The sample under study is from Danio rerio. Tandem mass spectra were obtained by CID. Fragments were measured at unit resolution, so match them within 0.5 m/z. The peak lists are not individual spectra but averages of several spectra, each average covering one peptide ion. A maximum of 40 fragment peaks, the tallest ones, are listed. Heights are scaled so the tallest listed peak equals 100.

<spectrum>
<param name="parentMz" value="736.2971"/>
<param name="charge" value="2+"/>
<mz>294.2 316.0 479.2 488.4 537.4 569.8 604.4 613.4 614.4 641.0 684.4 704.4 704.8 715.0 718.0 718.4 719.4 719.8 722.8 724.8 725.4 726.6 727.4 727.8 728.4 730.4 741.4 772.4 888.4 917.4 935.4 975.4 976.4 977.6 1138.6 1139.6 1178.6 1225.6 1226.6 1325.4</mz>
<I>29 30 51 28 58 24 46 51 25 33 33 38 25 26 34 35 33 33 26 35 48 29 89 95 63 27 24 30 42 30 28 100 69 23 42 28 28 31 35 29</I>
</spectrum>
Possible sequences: {"DMSYSM(+15.99)GFNEFK": 0.99}
Modified residues: oxidation on M6 | Formula: C64H90N14O22S2 | Calculated monoisotopic mass: 1470.5796 Da | Bonds covered: 9 of 11 | Order not fixed by the main ion series: D1-M2, N9-E10
Annotated peaks:
y(2): 294.2
y(4): 537.4
y(5): 684.4
y(6): 741.4
y(7): 888.4
y(8): 975.4
y(8)(2+): 488.4
y(9): 1138.6
y(9)(2+): 569.8
y(10): 1225.6
y(10)(2+): 613.4
b(8): 935.4
b(10): 1178.6
b(11): 1325.4
b(4)-H2O: 479.2
b(8)-H2O: 917.4
prec-H2O(2+): 727.4
y(8) iso1: 976.4
y(9) iso1: 1139.6